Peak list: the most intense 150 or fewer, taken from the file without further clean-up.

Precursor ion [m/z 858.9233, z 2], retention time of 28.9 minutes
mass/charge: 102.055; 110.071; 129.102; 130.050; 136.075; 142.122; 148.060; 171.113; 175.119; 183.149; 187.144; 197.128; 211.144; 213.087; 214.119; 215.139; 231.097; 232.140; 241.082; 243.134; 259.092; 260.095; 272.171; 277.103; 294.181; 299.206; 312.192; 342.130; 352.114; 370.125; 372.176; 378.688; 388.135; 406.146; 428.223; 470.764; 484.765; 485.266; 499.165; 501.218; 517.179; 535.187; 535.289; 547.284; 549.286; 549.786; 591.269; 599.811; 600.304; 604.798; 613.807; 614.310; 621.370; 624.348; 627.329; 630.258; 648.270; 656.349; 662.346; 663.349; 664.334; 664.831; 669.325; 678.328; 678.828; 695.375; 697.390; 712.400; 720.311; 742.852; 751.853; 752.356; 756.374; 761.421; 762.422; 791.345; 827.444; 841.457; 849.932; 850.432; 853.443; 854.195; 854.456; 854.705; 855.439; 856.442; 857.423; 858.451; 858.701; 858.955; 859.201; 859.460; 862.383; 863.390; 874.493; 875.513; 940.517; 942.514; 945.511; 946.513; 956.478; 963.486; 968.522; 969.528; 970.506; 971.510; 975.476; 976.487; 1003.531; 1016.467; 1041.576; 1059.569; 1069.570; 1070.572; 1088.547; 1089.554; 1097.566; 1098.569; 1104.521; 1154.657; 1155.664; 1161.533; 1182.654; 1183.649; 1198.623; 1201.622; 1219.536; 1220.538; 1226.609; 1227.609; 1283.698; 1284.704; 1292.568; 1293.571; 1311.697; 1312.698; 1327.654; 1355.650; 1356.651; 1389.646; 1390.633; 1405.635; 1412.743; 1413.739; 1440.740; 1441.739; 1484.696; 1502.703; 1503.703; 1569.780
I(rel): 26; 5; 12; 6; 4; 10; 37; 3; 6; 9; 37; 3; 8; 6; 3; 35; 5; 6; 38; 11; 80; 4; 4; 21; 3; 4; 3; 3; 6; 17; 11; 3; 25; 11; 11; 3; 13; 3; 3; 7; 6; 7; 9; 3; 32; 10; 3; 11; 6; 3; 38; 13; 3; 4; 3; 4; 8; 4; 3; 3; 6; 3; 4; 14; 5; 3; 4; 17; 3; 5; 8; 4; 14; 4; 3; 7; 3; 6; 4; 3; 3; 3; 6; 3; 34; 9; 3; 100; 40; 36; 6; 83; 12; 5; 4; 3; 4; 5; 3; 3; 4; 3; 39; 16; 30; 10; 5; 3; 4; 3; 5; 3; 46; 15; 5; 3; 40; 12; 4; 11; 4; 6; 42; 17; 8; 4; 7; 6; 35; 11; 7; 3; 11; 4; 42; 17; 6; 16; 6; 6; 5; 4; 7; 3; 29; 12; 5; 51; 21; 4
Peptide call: ITPLMREEVLEEEE (confidence 0.99)
Modifications: none; Calculated mass: 1715.8288 Da; Share of listed intensity explained: 45%; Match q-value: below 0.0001; Source protein: HlyC/CorC family transporter (Amuc_0380, B2UNA7); Measured neutral mass: 1715.832 Da; Residues the ladder does not order: I1-T2, R6-E7
Explained peaks:
mz,ion
102.055,imm. E
130.050,y1-H2O
148.060,y1
183.149,int. PL-CO
187.144,a2
197.128,b2-H2O
211.144,int. PL
215.139,b2
243.134,int. LE
259.092,y2-H2O
260.095,y2-H2O isotope
277.103,y2
294.181,b3-H2O
312.192,b3
372.176,int. LEE
388.135,y3-H2O
406.146,y3
501.218,int. LEEE
517.179,y4-H2O
535.187,y4
535.289,b9²⁺
627.329,int. PLMRE
630.258,y5-H2O
648.270,y5
656.349,b11²⁺
742.852,y12-H2O²⁺
751.853,y12²⁺
752.356,y12²⁺ isotope
756.374,int. PLMREE
841.457,b7
970.506,b8
971.510,b8 isotope
1041.576,a9
1069.570,b9
1070.572,b9 isotope
1154.657,a10
1155.664,a10 isotope
1161.533,y9
1182.654,b10
1183.649,b10 isotope
1283.698,a11
1284.704,a11 isotope
1292.568,y10
1293.571,y10 isotope
1311.697,b11
1312.698,b11 isotope
1412.743,a12
1413.739,a12 isotope
1440.740,b12
1441.739,b12 isotope
1484.696,y12-H2O
1502.703,y12
1503.703,y12 isotope
1569.780,b13

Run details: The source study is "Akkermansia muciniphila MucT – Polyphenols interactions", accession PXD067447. Sample from Akkermansia muciniphila ATCC BAA-835. Conditions of this sample: strain: MucT (ATCC BAA-835); material: cells; medium: basal medium; treatment: vehicle control; time: 21 h. Protease: trypsin. Instrument: Orbitrap Exploris 480, HCD.